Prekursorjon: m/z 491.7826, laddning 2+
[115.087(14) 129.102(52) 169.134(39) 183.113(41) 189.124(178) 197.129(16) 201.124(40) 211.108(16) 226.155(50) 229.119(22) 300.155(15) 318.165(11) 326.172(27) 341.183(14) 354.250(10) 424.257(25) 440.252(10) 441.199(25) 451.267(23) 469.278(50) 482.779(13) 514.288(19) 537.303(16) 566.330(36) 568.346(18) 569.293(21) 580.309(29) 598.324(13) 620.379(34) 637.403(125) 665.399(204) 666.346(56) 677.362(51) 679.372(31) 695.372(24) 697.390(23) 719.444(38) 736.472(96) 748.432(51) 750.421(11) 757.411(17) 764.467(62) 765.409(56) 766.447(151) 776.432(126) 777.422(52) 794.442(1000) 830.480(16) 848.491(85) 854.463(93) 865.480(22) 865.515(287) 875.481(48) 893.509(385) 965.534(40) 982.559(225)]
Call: KPKDPVEVA (0.99)
Modifications: none | Molecular formula: C44H75N11O14 | Mass error: +1.2 ppm | Explained intensity: 79% | Backbone bonds with an ion: 8 of 8 | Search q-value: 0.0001 | Source protein: ETS-related transcription factor Elf-1 (ELF1, P32519) | Protein's organism: Homo sapiens
Peak assignments:
189.124,y2
318.165,y3
514.288,y5
757.411,y7
854.463,y8
226.155,b2
354.250,b3
469.278,b4
566.330,b5
665.399,b6
794.442,b7
893.509,b8
300.155,y3-H2O
451.267,b4-H2O
776.432,b7-H2O
777.422,b7-NH3
637.403,a6
766.447,a7
865.515,a8
482.779,prec-H2O 2+
982.559,prec
169.134,PV-CO internal
197.129,PV internal
201.124,VE-CO internal
211.108,VE-H2O internal
229.119,VE internal
326.172,PVE internal
341.183,PKD internal
440.252,KDPV internal
441.199,DPVE internal
537.303,PKDPV internal
666.346,PKDPVE internal

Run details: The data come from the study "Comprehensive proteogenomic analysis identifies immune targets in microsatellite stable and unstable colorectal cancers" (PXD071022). The sample originates from Homo sapiens. Sample conditions: material: primary tumor tissue (colon); clinical group: colorectal adenocarcinoma; extract: HLA class I peptides (W6/32 immunoprecipitation). No digest: the peptides were measured without adding a protease. The peptides were measured on Orbitrap Ascend.